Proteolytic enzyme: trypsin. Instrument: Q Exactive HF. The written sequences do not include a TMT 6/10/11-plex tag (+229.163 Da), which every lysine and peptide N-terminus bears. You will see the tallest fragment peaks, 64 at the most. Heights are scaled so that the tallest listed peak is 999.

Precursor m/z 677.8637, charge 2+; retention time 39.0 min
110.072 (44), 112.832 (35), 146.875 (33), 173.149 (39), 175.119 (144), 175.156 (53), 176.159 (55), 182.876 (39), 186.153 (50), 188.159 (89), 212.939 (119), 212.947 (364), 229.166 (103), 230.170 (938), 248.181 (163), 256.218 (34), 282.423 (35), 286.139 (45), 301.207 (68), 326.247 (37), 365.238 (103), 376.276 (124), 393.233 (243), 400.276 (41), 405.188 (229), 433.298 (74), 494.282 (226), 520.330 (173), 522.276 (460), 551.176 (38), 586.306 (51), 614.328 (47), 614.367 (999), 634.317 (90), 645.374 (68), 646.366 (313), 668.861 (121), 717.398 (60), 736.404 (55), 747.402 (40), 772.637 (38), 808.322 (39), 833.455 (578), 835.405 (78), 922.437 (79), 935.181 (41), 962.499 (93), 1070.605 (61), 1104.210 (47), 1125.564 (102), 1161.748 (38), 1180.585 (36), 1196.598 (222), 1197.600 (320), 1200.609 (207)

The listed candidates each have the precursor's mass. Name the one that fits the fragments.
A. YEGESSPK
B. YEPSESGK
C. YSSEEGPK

Best fit: B

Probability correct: 99%
Matched peaks: [(230.170, "intact tag"), (365.238, "a1"), (376.276, "y1"), (393.233, "b1"), (433.298, "y2"), (494.282, "a2"), (520.330, "y3"), (522.276, "b2"), (668.861, "p-18^2"), (736.404, "y5"), (833.455, "y6"), (835.405, "b5"), (922.437, "b6"), (962.499, "y7")]